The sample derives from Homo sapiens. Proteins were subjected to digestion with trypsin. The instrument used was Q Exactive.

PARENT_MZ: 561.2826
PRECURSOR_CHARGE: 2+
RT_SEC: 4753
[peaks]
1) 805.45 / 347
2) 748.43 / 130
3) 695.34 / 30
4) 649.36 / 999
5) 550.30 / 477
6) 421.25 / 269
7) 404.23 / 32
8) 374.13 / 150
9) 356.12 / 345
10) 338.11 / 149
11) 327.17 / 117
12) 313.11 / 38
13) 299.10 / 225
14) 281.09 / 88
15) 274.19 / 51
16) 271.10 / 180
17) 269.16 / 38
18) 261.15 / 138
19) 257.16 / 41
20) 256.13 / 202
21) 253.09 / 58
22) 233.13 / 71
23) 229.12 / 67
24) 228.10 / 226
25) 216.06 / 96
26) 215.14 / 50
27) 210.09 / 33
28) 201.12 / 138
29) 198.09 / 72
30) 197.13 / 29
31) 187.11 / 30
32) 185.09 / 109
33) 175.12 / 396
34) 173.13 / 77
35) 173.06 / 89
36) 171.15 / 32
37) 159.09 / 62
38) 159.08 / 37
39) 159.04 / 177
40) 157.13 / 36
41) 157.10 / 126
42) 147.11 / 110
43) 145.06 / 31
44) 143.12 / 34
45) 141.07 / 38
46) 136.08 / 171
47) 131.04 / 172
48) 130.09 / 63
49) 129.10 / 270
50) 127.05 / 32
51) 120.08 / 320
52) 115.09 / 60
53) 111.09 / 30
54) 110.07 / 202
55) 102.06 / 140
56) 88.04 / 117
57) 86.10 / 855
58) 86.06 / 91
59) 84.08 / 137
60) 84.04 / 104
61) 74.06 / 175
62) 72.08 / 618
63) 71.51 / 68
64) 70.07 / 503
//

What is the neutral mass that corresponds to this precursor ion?
Mass (neutral) 1120.551 Da, computed as (m/z − 1.00728) × 2.

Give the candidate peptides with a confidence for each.
(+43.01)-DGTGVVEFVR (confidence 0.90)

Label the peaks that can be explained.
imm(V) 72.08, imm(T) 74.06, imm(E-H2O) 84.04, imm(D) 88.04, imm(E) 102.06, imm(F) 120.08, internal GV-CO 129.10, a1 131.04, internal GT-H2O 141.07, internal GV 157.10, b1 159.04, internal GT 159.08, y1 175.12, internal VE-CO 201.12, b2 216.06, internal VE 229.12, y2-NH3 257.16, y2 274.19, b3-H2O 299.10, b4-H2O 356.12, b4 374.13, y3-NH3 404.23, y3 421.25, y4 550.30, y5 649.36, y6 748.43, y7 805.45

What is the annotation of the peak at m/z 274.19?
m/z 274.19 is assigned as y2, that is, the last 2 residues (VR), charge 1+.

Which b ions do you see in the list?
b1, b2 and b4.